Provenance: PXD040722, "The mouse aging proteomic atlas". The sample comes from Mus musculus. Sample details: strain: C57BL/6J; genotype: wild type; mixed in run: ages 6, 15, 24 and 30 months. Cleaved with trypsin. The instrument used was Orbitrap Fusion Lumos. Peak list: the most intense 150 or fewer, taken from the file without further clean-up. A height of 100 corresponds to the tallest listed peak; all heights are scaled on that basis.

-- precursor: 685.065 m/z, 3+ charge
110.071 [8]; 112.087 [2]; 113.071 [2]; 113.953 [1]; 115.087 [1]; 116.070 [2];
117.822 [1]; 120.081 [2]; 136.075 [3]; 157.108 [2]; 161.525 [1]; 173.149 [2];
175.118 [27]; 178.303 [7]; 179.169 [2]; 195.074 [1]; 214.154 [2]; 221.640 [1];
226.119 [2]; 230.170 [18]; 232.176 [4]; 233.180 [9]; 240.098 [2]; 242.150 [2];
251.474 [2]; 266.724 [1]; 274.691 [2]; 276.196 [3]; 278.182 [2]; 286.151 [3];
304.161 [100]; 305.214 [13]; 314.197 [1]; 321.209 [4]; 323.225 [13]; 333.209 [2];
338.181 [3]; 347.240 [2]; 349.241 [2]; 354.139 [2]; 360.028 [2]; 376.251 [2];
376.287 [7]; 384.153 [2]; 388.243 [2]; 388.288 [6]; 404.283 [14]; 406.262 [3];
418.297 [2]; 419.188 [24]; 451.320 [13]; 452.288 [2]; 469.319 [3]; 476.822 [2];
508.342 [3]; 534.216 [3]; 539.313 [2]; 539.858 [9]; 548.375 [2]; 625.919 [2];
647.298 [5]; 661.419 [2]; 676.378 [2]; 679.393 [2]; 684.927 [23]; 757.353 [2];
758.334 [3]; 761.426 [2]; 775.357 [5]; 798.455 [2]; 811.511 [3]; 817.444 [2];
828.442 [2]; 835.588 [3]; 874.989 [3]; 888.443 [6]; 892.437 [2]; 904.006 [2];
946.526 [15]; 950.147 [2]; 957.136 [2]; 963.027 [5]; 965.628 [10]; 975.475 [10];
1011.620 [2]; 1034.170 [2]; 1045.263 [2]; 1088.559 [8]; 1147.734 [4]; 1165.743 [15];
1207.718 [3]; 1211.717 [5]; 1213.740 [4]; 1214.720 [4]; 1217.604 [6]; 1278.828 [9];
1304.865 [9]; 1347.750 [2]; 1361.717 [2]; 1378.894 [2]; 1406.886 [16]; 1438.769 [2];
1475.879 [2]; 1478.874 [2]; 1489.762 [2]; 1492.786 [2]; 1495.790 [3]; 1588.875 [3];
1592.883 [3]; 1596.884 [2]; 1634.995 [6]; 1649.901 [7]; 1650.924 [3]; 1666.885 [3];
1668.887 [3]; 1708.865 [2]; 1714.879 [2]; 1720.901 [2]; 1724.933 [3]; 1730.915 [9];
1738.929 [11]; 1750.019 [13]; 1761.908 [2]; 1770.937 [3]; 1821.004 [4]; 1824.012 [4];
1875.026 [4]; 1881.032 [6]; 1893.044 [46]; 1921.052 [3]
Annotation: 175.12 -> y1 +R, 304.16 -> y2 +E, 419.19 -> y3 +D, 534.22 -> y4 +D, 647.30 -> y5 +I, 775.36 -> y6 +Q, 888.44 -> y7 +I, 975.48 -> y8 +S, 1088.56 -> y9 +L, 1217.60 -> y10 +E, 1649.90 -> y11 +K(+304.21), 404.28 -> b1 +(+304.21)-V, 965.63 -> b3 +K(+304.21)E, 539.86 -> b4(2+) +L, 1165.74 -> b5 +S, 1278.83 -> b6 +I, 1406.89 -> b7 +Q, 1635.00 -> b9 +ID, 1750.02 -> b10 +D, 157.11 -> y1-H2O, 286.15 -> y2-H2O, 757.35 -> y6-H2O, 758.33 -> y6-NH3, 1147.73 -> b5-H2O, 376.29 -> a1, 1378.89 -> a7, 679.39 -> prec-NH3(3+), 214.15 -> IQ-CO internal, 242.15 -> IQ internal, 112.09 -> imm(R-NH3), 305.21 -> tag ion
Leading candidate: (+304.21)-VK(+304.21)ELSIQIDDER
Estimated confidence: high
Modified residues: a TMTpro tag on the N-terminus and a TMTpro tag on K2; Calculated monoisotopic mass: 2052.1712 Da; Intensity explained: 46%; Bonds covered: 11 of 11; Source protein: Cingulin (Cgn, P59242); Protein's organism: Mus musculus